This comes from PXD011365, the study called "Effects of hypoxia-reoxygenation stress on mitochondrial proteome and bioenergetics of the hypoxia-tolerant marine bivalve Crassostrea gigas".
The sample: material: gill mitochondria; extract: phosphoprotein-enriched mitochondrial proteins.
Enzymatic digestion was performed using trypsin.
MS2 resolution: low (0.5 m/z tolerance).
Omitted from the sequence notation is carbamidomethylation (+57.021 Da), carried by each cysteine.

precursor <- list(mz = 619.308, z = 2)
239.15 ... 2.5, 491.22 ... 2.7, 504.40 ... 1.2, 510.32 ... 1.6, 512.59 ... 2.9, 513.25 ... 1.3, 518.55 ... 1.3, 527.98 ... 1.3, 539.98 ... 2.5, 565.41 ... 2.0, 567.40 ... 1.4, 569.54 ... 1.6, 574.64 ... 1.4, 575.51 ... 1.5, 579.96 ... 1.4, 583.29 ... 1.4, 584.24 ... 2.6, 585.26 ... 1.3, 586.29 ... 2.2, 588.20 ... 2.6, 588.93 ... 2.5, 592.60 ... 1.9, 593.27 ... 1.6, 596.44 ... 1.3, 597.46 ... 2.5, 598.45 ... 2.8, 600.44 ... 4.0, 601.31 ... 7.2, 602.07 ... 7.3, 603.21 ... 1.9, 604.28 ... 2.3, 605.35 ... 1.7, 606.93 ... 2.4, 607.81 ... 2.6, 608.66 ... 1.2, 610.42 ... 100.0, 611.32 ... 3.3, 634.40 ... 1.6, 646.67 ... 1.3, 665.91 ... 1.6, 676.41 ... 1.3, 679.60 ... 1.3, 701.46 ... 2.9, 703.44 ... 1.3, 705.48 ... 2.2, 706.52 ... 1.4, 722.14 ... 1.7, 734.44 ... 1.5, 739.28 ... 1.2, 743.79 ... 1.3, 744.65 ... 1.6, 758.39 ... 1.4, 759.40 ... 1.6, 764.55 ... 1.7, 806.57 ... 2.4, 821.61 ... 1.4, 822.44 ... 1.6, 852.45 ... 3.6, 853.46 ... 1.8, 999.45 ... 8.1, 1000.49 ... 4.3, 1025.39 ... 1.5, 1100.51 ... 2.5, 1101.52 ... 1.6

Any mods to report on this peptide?
No, none.

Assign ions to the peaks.
705.48 is y6, 852.45 is y7, 999.45 is y8, 1100.51 is y9, 239.15 is b2, 604.28 is b5, 491.22 is y8-H2O++, 586.29 is b5-H2O, 610.42 is p-H2O++, 853.46 is y7 isotope, 1000.49 is y8 isotope, 1101.52 is y9 isotope

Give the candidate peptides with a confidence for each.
{"HTFFASQIMR": "high"}